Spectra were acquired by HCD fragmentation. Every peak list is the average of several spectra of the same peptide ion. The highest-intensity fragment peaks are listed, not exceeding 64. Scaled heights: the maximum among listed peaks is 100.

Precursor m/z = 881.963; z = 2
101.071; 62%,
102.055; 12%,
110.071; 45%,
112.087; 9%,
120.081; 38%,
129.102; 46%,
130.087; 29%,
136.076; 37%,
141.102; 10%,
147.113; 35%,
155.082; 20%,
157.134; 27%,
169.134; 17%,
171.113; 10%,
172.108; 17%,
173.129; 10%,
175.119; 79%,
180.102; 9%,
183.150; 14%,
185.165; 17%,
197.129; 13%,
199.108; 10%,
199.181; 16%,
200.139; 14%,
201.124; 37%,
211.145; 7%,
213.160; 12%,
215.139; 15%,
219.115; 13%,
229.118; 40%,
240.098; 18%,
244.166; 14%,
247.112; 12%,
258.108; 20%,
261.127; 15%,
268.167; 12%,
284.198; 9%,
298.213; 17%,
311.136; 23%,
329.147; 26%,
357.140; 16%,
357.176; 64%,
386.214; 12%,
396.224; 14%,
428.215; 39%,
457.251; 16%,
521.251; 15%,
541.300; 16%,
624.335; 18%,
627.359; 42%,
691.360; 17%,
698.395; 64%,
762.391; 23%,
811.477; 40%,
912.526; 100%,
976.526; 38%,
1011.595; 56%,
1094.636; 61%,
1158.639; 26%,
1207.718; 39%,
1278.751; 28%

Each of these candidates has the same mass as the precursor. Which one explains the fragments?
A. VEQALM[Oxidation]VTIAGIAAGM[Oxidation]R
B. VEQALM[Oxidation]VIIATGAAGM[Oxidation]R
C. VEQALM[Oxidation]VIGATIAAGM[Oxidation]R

A, that is, VEQALM[Oxidation]VTIAGIAAGM[Oxidation]R. Matched b and y ions by option: 9 for A, 7 for B and 7 for C.

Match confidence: 99%
Annotated peaks:
| m/z | ion |
|---|---|
| 175.12 | y1+ |
| 521.25 | y5+ |
| 691.36 | y7+ |
| 762.39 | y8+ |
| 976.53 | y10+ |
| 229.12 | b2+ |
| 357.18 | b3+ |
| 428.22 | b4+ |
| 541.30 | b5+ |
| 386.21 | y4-CH4SO+ |
| 457.25 | y5-CH4SO+ |
| 627.36 | y7-CH4SO+ |
| 698.40 | y8-CH4SO+ |
| 811.48 | y9-CH4SO+ |
| 912.53 | y10-CH4SO+ |
| 1011.60 | y11-CH4SO+ |
| 1158.64 | y12-CH4SO+ |
| 624.34 | b6-CH4SO+ |
| 201.12 | a2+ |
| 311.14 | EQA-H2O internal |
| 329.15 | EQA internal |
| 101.07 | Imm-Q |
| 102.06 | Imm-E |
| 112.09 | Imm-R-NH3 |